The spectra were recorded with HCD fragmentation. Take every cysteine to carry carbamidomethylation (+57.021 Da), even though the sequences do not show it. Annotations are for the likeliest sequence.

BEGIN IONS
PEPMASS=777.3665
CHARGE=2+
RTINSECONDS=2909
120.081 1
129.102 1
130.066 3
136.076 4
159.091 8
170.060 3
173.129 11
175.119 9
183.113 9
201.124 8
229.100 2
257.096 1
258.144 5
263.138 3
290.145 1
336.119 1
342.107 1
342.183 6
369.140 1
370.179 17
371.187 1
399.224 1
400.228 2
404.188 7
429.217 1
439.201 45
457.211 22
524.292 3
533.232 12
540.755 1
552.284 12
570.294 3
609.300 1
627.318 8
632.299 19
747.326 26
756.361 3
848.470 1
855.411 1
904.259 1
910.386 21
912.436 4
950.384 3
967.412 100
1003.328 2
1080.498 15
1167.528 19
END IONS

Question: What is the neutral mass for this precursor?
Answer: In daltons, 1552.718, from (m/z − 1.00728) × 2.

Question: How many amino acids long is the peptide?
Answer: It has 13 residues.

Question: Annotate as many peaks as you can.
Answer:
mz,ion
175.119,y1
290.145,y2
404.188,y3
533.232,y4
632.299,y5
747.326,y6
910.386,y7
967.412,y8
1080.498,y9
540.755,y9^2
1167.528,y10
950.384,y8-17
173.129,internal IS-28
183.113,internal IS-18
201.124,internal IS
258.144,internal SLG
336.119,internal GYD
136.076,immonium Y

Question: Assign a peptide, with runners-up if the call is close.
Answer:
- CLISLGYDVENDR | secure, 99%

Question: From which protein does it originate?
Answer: Alpha-actinin-4 (ACTN4, O43707), residues 793 to 805.